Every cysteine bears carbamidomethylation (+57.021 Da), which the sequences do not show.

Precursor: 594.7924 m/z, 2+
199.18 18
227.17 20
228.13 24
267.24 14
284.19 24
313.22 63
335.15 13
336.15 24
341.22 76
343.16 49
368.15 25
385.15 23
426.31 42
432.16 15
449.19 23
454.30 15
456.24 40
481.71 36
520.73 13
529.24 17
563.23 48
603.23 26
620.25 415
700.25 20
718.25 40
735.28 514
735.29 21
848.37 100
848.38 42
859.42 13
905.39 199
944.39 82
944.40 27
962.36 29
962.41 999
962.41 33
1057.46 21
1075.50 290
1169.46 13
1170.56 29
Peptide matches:
1) ILGGLDGNNCR (prob. 0.99)
Chemical formula: C47H81N17O17S
Monoisotopic mass: 1187.5717 Da
Matched intensity: 46%
Bonds covered: 9 of 10
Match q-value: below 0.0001
Source protein: Protein CicA (cicA, B8GX15)
Residues: 164-174
Organism: Caulobacter vibrioides
Measured neutral mass: 1187.570 Da
Stretches of unproven order: C10-R11
Matched peaks:
  227.17 b2
  228.13 internal LGG
  284.19 b3
  313.22 a4
  335.15 y2
  341.22 b4
  343.16 internal GGLD
  368.15 y6(2+)
  426.31 a5
  432.16 y3-NH3
  449.19 y3
  454.30 b5
  481.71 y9(2+)
  529.24 y10-H2O(2+)
  563.23 y4
  603.23 y5-NH3
  620.25 y5
  718.25 y6-NH3
  735.29 y6
  848.37 y7
  905.39 y8
  944.40 y9-H2O
  962.41 y9
  1075.50 y10

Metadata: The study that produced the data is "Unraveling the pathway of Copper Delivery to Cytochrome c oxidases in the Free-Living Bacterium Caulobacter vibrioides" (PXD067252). The sample is from Caulobacter vibrioides NA1000. Experimental condition: strain: NA1000; material: whole cells. The digest was prepared with trypsin. Acquisition was done on timsTOF Pro.